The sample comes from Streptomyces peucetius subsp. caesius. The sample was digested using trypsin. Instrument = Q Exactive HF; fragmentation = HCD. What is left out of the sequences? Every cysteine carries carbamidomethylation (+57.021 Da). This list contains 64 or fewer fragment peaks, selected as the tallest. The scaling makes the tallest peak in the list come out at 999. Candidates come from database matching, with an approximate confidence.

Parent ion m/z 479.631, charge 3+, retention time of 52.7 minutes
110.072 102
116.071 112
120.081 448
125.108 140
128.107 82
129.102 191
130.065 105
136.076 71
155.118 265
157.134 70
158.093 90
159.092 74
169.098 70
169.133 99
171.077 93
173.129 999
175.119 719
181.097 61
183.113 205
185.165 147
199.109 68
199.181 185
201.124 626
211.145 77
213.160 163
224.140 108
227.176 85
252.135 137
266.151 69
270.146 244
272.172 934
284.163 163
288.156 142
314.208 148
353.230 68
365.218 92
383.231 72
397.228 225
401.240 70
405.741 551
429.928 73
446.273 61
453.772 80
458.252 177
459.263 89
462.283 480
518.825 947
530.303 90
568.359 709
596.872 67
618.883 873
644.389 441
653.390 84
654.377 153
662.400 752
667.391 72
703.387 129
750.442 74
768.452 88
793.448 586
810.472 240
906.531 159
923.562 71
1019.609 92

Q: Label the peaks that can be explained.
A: y1 = 175.12; y3 = 458.25; y6 = 810.47; y6(2+) = 405.74; y7 = 923.56; y7(2+) = 462.28; y8(2+) = 518.83; y9(2+) = 568.36; y10(2+) = 618.88; y11(2+) = 662.40; b2 = 201.12; b4 = 401.24; y1-NH3 = 158.09; y6-NH3 = 793.45; y6-NH3(2+) = 397.23; y7-NH3 = 906.53; y7-NH3(2+) = 453.77; y8-NH3 = 1019.61; y11-H2O(2+) = 653.39; b2-H2O = 183.11; b3-H2O = 284.16; b4-H2O = 383.23; a2 = 173.13; int(VI-CO) = 185.17; int(IL-CO) = 199.18; int(LP) = 211.15; int(VI) = 213.16; int(IL) = 227.18; int(STV-H2O) = 270.15; int(STV) = 288.16; int(TVI) = 314.21; int(PVR) = 353.23; imm(W) = 159.09

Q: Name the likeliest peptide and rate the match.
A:
* LSTVILPVRPWR | 99%

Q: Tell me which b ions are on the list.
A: b2 and b4.

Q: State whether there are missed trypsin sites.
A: No site was missed.